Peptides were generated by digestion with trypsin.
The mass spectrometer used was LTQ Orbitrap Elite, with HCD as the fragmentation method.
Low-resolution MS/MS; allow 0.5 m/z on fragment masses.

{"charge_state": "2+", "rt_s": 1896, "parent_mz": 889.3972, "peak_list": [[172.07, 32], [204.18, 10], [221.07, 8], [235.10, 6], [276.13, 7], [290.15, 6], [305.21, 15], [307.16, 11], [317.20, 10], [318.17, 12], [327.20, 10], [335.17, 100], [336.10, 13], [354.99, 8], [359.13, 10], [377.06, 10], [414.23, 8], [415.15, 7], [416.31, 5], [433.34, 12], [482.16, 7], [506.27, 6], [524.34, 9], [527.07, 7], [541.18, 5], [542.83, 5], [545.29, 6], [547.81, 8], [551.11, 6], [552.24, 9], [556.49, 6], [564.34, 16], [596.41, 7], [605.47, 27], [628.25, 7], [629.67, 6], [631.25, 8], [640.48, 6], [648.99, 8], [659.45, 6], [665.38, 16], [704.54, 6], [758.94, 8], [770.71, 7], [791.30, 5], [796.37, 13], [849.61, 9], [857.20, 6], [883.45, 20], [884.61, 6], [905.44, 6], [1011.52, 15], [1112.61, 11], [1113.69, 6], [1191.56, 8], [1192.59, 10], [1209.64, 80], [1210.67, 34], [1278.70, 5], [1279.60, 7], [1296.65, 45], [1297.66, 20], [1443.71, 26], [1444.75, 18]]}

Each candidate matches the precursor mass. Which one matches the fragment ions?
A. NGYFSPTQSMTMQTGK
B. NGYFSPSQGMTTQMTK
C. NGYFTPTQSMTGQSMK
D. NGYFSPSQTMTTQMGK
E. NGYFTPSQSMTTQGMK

It's A: NGYFSPTQSMTMQTGK. The number of matched b and y ions is 19 for A, 10 for B, 6 for C, 15 for D and 13 for E.

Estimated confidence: confident
Fragment ions:
172.07: b2
204.18: y2
305.21: y3
307.16: a3
317.20: b3-H2O
318.17: b3-NH3
335.17: b3
433.34: y4
482.16: b4
506.27: y9^2+
547.81: y10-H2O^2+
552.24: b5-NH3
564.34: y5
596.41: y11-H2O^2+
605.47: y11^2+
648.99: y12^2+
665.38: y6
796.37: y7
883.45: y8
884.61: y8 isotope
1011.52: y9
1112.61: y10
1113.69: y10 isotope
1191.56: y11-H2O
1192.59: y11-NH3
1209.64: y11
1210.67: y11 isotope
1278.70: y12-H2O
1279.60: y12-NH3
1296.65: y12
1297.66: y12 isotope
1443.71: y13
1444.75: y13 isotope